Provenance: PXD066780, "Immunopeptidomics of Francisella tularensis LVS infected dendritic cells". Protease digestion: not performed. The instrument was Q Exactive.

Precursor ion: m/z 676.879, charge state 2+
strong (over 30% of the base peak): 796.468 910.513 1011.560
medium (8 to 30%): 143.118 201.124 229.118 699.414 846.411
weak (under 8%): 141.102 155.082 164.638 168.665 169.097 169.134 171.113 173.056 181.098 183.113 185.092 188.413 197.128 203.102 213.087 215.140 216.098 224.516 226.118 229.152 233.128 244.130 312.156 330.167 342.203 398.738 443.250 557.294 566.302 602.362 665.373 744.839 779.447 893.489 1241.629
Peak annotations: {"y5": 602.362, "y6 +P": 699.414, "y7 +P": 796.468, "y7²⁺": 398.738, "y8 +N": 910.513, "y9 +T": 1011.560, "b2 +LD": 229.118, "b3 +I": 342.203, "b4 +T": 443.250, "b5 +N": 557.294, "y7-NH3": 779.447, "y8-NH3": 893.489, "a2": 201.124, "int IT-H2O": 197.128, "int IT": 215.140, "int TN": 216.098, "int DIT-H2O": 312.156, "int DIT": 330.167, "int PPRTN": 566.302, "int PPRTNV": 665.373}
Sequences that fit:
1. LDITNPPRTNVL - almost certain
Theoretical neutral mass: 1351.7460 Da | Bond coverage: 6 of 11 | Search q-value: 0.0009 | Protein match: NADPH--cytochrome P450 reductase (Por, P37040) | Location: 375-386 | Taxon: Mus musculus | Neutral mass: 1351.743 Da | Order taken from the database: L1-D2, R8-L12